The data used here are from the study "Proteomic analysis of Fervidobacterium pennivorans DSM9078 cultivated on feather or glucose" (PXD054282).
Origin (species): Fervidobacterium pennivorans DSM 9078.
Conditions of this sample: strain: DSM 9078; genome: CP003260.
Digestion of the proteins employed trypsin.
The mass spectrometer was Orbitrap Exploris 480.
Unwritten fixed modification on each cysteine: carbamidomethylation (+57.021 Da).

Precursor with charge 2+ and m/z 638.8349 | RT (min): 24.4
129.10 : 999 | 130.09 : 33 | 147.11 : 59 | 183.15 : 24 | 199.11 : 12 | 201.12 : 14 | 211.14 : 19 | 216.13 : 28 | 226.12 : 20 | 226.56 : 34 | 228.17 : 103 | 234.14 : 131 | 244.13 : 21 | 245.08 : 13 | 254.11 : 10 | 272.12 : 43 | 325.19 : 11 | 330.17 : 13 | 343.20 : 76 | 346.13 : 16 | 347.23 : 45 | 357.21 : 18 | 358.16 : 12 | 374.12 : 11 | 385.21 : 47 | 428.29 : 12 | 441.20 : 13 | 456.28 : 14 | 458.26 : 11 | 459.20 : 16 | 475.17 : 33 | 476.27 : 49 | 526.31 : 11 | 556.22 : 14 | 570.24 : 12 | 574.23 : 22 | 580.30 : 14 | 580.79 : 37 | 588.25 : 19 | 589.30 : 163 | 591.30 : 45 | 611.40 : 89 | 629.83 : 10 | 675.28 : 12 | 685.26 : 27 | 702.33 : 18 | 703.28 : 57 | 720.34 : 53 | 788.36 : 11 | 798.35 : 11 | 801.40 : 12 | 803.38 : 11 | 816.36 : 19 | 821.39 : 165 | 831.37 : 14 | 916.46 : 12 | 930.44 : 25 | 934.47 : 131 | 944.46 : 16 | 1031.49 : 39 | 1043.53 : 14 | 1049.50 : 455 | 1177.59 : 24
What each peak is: y1 = 147.11, y2 = 234.14, y3 = 347.23, y4 = 476.27, y5 = 591.30, y6 = 720.34, y7 = 821.39, y8 = 934.47, y9 = 1049.50, y10 = 1177.59, y10++ = 589.30, b2 = 228.17, b3 = 343.20, b4 = 456.28, b7 = 801.40, b8 = 930.44, b9 = 1043.53, y1-H2O = 129.10, y1-NH3 = 130.09, y2-H2O = 216.13, y4-H2O = 458.26, y6-H2O = 702.33, y7-H2O = 803.38, y8-H2O = 916.46, y9-H2O = 1031.49, y10-H2O++ = 580.30, y10-NH3++ = 580.79, b2-NH3 = 211.14, b3-H2O = 325.19, a4 = 428.29, p-H2O++ = 629.83, IS internal = 201.12, KD internal = 244.13, ED internal = 245.08, DLT internal = 330.17, TED internal = 346.13, KDL internal = 357.21, DEI internal = 358.16, EDE internal = 374.12, DLTE internal = 459.20, TEDE internal = 475.17
Best candidate: VKDLTEDEISK (prob. 99%)
Mods: none
Formula: C54H93N13O22
Mass error: -0.4 ppm
Bond coverage: 10 of 10
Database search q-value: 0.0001
From protein: Small ribosomal subunit protein uS13 (rpsM, H9UD72)
Species: Fervidobacterium pennivorans
Neutral mass: 1275.655 Da